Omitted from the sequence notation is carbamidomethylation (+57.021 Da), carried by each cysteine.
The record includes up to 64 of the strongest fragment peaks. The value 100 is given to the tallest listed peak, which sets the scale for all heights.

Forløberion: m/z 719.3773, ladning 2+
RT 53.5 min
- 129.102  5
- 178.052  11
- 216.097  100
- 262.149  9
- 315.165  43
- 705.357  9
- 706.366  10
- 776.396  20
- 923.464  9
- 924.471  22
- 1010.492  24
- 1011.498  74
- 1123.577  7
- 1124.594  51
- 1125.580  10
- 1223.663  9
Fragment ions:
y2: 262.15
y6: 705.36
y7: 776.40
y8: 923.46
y9: 1010.49
y10: 1123.58
b2: 216.10
b3: 315.17
Top candidate: TNVLSFAGSLWSR, probability 99%
Modified residues: none
Chemical formula: C65H100N18O19
Share of listed intensity explained: 54%
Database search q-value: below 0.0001
Protein: 3-isopropylmalate dehydrogenase (leuB, A0A9R0U733)
Neutral mass: 1436.740 Da

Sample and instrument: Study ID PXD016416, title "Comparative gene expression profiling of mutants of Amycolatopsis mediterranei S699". Material from Amycolatopsis mediterranei S699 was analysed. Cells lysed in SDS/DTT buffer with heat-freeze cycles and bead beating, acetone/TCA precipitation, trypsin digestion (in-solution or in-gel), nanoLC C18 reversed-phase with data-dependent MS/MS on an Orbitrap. Digested with trypsin. For these measurements the instrument was Q Exactive.